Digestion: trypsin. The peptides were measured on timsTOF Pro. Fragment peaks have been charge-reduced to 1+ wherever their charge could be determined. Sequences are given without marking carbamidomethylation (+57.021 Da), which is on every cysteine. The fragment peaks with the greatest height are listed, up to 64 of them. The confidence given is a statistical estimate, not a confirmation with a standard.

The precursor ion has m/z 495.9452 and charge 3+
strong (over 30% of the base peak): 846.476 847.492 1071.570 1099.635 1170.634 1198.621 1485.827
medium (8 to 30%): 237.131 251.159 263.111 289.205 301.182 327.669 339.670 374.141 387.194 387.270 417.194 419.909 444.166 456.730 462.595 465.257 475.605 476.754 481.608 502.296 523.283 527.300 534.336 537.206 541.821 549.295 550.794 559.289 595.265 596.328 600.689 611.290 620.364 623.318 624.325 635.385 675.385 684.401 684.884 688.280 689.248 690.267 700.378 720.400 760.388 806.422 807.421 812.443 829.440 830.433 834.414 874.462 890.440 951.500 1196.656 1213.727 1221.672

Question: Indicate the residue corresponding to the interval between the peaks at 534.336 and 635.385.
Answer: The observed gap, 101.049, agrees with the residue mass of threonine (T), 101.048.

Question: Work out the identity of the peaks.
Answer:
  387.270 y3 +VIR
  534.336 y4 +F
  635.385 y5 +T
  846.476 y7 +PN
  1099.635 y9 +PR
  387.194 b3 +TER
  476.754 b8^2
  1198.621 b10 +FV
  829.440 y7-17
  623.318 b5-17
  834.414 b7-17
  1170.634 a10
  1485.827 precursor
  465.257 internal PRPN
  559.289 internal PNTFV

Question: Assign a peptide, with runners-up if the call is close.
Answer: TERPRPNTFVIR, high

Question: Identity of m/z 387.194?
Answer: m/z 387.194 = b3; the first 3 residues (TER), charge 1+.

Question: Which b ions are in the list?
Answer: b3, b8 and b10.

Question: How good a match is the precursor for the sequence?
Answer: The calculated m/z equals 495.9477; accordingly, the error equals -5.0 ppm.